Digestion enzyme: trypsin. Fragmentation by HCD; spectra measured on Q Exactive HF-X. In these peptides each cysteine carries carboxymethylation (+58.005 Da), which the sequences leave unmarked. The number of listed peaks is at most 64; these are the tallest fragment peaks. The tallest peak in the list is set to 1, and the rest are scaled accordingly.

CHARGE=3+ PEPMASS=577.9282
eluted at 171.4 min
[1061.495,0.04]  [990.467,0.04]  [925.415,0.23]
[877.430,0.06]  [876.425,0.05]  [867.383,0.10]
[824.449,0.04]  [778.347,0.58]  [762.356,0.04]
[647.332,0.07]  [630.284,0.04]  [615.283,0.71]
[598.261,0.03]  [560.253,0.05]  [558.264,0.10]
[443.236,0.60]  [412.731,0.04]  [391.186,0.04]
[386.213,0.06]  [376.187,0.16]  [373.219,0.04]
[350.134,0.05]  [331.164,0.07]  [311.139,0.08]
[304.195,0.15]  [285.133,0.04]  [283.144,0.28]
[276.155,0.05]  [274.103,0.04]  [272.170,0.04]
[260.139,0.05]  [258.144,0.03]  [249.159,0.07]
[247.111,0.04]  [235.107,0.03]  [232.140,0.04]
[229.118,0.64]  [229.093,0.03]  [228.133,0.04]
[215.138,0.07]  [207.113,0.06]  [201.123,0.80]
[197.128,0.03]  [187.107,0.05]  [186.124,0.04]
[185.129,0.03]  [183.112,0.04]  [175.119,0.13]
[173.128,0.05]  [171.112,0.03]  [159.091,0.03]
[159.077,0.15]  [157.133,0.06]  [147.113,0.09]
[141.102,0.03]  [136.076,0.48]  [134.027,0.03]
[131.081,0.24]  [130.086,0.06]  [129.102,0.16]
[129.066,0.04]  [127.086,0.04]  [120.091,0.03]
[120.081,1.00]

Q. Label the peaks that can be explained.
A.
- y1, 175.119
- y2, 272.170
- y3, 373.219
- y5, 647.332
- y6, 762.356
- y8, 990.467
- y9, 1061.495
- b2, 159.077
- b3, 274.103
- y13-H2O 2+, 778.347
- a2, 131.081
- int. DSF, 350.134
- imm(F), 120.081
- imm(Y), 136.076

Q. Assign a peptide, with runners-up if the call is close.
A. SADSFYADIDHHTPR
Estimated confidence: confident
Not ruled out: none found

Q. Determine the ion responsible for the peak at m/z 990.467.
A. The m/z 990.467 peak is y8, meaning the last 8 residues (DIDHHTPR), charge 1+.

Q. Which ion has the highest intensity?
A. Peak m/z 120.081 -> imm(F): the immonium ion of phenylalanine.

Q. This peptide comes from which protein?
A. Protein piccolo (PCLO, F7GR19, Callithrix jacchus), residues 4000 to 4014.